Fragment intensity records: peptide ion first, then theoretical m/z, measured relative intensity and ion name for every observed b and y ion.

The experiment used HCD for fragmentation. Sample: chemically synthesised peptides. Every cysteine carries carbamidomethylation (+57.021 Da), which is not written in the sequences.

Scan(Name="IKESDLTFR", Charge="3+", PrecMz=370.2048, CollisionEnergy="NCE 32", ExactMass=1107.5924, peaks=[(175.119, 0.43, "y1"), (212.121, 0.03, "y3^2+"), (242.186, 0.09, "b2"), (287.148, 0.05, "b5^2+"), (322.187, 0.66, "y2"), (371.229, 0.07, "b3"), (423.235, 1.00, "y3"), (458.261, 0.03, "b4"), (498.261, 0.02, "y8^2+"), (536.319, 0.16, "y4"), (573.288, 0.21, "b5"), (651.346, 0.02, "y5"), (686.372, 0.01, "b6"), (738.378, 0.08, "y6"), (867.421, 0.07, "y7")])

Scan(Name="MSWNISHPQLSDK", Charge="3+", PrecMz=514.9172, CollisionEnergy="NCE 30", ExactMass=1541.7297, peaks=[(147.113, 0.16, "y1"), (219.080, 0.24, "b2"), (262.140, 0.04, "y2"), (344.187, 0.11, "y6^2+"), (349.172, 0.13, "y3"), (412.717, 0.03, "y7^2+"), (456.233, 0.19, "y8^2+"), (462.256, 0.09, "y4"), (512.775, 0.20, "y9^2+"), (541.248, 0.03, "b9^2+"), (569.796, 0.59, "y10^2+"), (662.836, 0.63, "y11^2+"), (687.367, 0.71, "y6"), (706.352, 1.00, "y12^2+"), (824.426, 0.17, "y7"), (911.458, 0.48, "y8"), (1024.542, 0.16, "y9"), (1138.585, 0.17, "y10")])

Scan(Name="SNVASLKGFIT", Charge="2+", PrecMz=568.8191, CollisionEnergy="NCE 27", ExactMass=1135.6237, peaks=[(120.066, 0.28, "y1"), (202.082, 1.00, "b2"), (233.150, 0.09, "y2"), (301.151, 0.41, "b3"), (372.188, 0.09, "b4"), (452.748, 0.03, "b9^2+"), (459.220, 0.03, "b5"), (468.282, 0.01, "y9^2+"), (509.290, 0.02, "b10^2+"), (565.334, 0.09, "y5"), (572.304, 0.03, "b6"), (678.419, 0.07, "y6"), (757.420, 0.03, "b8"), (765.451, 0.25, "y7"), (836.488, 0.41, "y8"), (904.489, 0.26, "b9"), (935.556, 0.12, "y9"), (1017.573, 0.09, "b10")])

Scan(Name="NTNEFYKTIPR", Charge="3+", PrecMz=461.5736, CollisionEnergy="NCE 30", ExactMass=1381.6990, peaks=[(136.589, 0.02, "y2^2+"), (175.119, 0.13, "y1"), (216.098, 0.21, "b2"), (272.172, 0.98, "y2"), (307.703, 0.13, "y5^2+"), (385.256, 0.27, "y3"), (389.235, 0.14, "y6^2+"), (462.769, 0.24, "y7^2+"), (486.303, 1.00, "y4"), (527.290, 0.26, "y8^2+"), (584.311, 0.40, "y9^2+"), (614.398, 0.39, "y5"), (634.835, 0.26, "y10^2+"), (777.462, 0.34, "y6"), (924.530, 0.18, "y7"), (1053.573, 0.04, "y8")])

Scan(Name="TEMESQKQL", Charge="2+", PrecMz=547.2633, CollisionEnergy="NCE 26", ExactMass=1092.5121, peaks=[(132.102, 0.08, "y1"), (231.098, 1.00, "b2"), (260.160, 0.07, "y2"), (362.138, 0.10, "b3"), (388.255, 0.12, "y3"), (417.687, 0.01, "b7^2+"), (432.218, 0.11, "y7^2+"), (481.716, 0.12, "b8^2+"), (491.181, 0.09, "b4"), (496.740, 0.02, "y8^2+"), (516.314, 0.05, "y4"), (603.346, 0.28, "y5"), (706.271, 0.06, "b6"), (732.389, 0.26, "y6"), (834.366, 0.12, "b7"), (863.429, 0.84, "y7"), (962.425, 0.15, "b8"), (992.472, 0.03, "y8")])

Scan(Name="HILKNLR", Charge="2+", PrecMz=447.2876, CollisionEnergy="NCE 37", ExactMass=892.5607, peaks=[(175.119, 1.00, "y1"), (251.150, 0.26, "b2"), (288.203, 0.08, "y2"), (402.246, 0.06, "y3"), (530.341, 0.12, "y4"), (643.425, 0.79, "y5"), (756.509, 0.34, "y6")])

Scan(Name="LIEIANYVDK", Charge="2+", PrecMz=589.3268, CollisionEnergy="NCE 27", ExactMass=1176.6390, peaks=[(147.113, 0.02, "y1"), (227.175, 0.51, "b2"), (262.140, 0.06, "y2"), (355.179, 0.01, "y6^2+"), (356.218, 0.23, "b3"), (361.208, 0.05, "y3"), (469.302, 0.02, "b4"), (524.271, 0.06, "y4"), (532.785, 0.03, "y9^2+"), (638.314, 0.10, "y5"), (709.352, 0.34, "y6"), (822.436, 0.30, "y7"), (951.478, 1.00, "y8"), (1064.562, 0.06, "y9")])

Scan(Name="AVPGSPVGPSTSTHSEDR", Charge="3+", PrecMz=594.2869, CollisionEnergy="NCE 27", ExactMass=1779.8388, peaks=[(171.113, 0.15, "b2"), (506.221, 0.10, "y4"), (558.749, 0.15, "y10^2+"), (587.260, 0.40, "y11^2+"), (636.794, 0.10, "y12^2+"), (685.321, 0.95, "y13^2+"), (728.837, 0.25, "y14^2+"), (757.348, 0.30, "y15^2+"), (805.874, 1.00, "y16^2+"), (1173.513, 0.05, "y11")])

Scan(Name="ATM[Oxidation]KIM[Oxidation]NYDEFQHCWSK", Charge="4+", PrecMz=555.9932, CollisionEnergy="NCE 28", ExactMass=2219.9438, peaks=[(147.113, 0.15, "y1"), (173.092, 0.30, "b2"), (234.145, 0.15, "y2"), (320.127, 0.02, "b3"), (359.160, 0.10, "y5^2+"), (411.696, 0.02, "b7^2+"), (420.224, 0.07, "y3"), (423.190, 0.02, "y6^2+"), (448.222, 0.02, "b4"), (496.724, 0.18, "y7^2+"), (554.222, 0.02, "y12^3+"), (561.245, 0.24, "y8^2+"), (580.255, 0.24, "y4"), (618.759, 0.40, "y9^2+"), (634.615, 0.30, "y14^3+"), (683.627, 1.00, "y15^3+"), (700.290, 0.21, "y10^2+"), (708.342, 0.03, "b6"), (717.314, 0.71, "y5"), (757.312, 0.16, "y11^2+"), (822.385, 0.03, "b7"), (830.830, 0.13, "y12^2+"), (845.372, 0.08, "y6"), (887.372, 0.14, "y13^2+"), (951.419, 0.07, "y14^2+"), (992.441, 0.07, "y7"), (1236.510, 0.02, "y9")])

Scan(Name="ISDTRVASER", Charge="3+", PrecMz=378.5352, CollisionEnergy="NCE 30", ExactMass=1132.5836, peaks=[(175.119, 0.10, "y1"), (201.123, 0.02, "b2"), (359.204, 0.01, "y6^2+"), (391.194, 0.02, "y3"), (409.728, 1.00, "y7^2+"), (462.231, 0.05, "y4"), (467.241, 0.15, "y8^2+"), (510.757, 0.92, "y9^2+"), (561.299, 0.06, "y5")])

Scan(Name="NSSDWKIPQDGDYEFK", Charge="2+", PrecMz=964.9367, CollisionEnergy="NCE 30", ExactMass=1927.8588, peaks=[(147.113, 0.04, "y1"), (202.082, 0.07, "b2"), (294.181, 0.14, "y2"), (404.141, 0.15, "b4"), (423.224, 0.03, "y3"), (586.287, 0.10, "y4"), (590.221, 0.14, "b5"), (718.315, 0.09, "b6"), (758.336, 0.10, "y6"), (763.370, 0.04, "y12^2+"), (831.400, 0.52, "b7"), (864.399, 0.01, "y14^2+"), (873.362, 0.04, "y7"), (1001.421, 0.01, "y8"), (1098.474, 1.00, "y9"), (1171.538, 0.01, "b10"), (1211.558, 0.20, "y10"), (1339.653, 0.07, "y11"), (1525.732, 0.03, "y12")])

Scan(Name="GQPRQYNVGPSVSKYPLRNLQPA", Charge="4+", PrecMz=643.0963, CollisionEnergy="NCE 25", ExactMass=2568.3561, peaks=[(186.087, 0.20, "b2"), (187.108, 0.69, "y2"), (422.707, 0.06, "b7^2+"), (472.241, 0.08, "b8^2+"), (500.752, 0.08, "b9^2+"), (523.963, 0.05, "y14^3+"), (642.328, 0.01, "b12^2+"), (693.399, 0.05, "y12^2+"), (730.363, 0.02, "b6"), (736.915, 0.02, "y13^2+"), (752.406, 0.02, "b20^3+"), (785.441, 0.26, "y14^2+"), (795.092, 0.42, "b21^3+"), (795.433, 1.00, "y21^3+"), (813.952, 0.25, "y15^2+"), (831.423, 0.01, "b15^2+"), (844.406, 0.06, "b7"), (863.486, 0.04, "y16^2+"), (908.531, 0.04, "y8"), (943.474, 0.06, "b8"), (1000.496, 0.04, "b9"), (1071.595, 0.01, "y9")])